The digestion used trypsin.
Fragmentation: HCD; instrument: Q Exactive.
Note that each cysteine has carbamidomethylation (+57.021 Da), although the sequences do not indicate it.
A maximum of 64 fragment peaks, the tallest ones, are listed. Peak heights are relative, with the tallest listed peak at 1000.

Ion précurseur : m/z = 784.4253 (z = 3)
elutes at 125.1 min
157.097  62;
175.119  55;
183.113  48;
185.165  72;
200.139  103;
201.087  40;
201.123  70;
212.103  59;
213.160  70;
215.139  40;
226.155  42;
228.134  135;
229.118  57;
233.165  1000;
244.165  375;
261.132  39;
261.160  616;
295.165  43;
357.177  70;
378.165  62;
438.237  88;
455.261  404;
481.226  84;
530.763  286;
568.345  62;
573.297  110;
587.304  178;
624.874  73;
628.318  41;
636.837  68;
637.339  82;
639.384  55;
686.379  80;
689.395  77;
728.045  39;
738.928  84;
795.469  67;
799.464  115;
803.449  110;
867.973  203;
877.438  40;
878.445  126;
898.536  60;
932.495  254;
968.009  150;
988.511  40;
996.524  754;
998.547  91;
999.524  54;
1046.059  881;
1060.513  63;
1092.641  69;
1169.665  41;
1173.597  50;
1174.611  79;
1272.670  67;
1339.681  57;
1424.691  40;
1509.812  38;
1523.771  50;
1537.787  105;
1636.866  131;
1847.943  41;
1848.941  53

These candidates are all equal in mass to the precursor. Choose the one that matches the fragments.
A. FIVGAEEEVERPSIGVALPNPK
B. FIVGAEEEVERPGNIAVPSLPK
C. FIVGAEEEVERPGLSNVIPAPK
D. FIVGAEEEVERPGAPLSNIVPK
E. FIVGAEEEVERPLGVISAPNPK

FIVGAEEEVERPSIGVALPNPK (A). b and y ions matched in the spectrum: 17 for A, 12 for B, 12 for C, 12 for D and 14 for E.

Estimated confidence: 0.99
Explained peaks: 244.165 = y2; 455.261 = y4; 228.134 = y4 2+; 568.345 = y5; 639.384 = y6; 795.469 = y8; 1092.641 = y11; 624.874 = y12 2+; 689.395 = y13 2+; 738.928 = y14 2+; 803.449 = y15 2+; 867.973 = y16 2+; 932.495 = y17 2+; 968.009 = y18 2+; 996.524 = y19 2+; 1046.059 = y20 2+; 261.160 = b2; 226.155 = y2-H2O; 438.237 = y4-NH3; 233.165 = a2; 157.097 = int VG; 183.113 = int SI-H2O; 185.165 = int IV-CO; 201.087 = int AE; 201.123 = int SI; 212.103 = int PN; 213.160 = int IV; 229.118 = int EV; 357.177 = int VGAE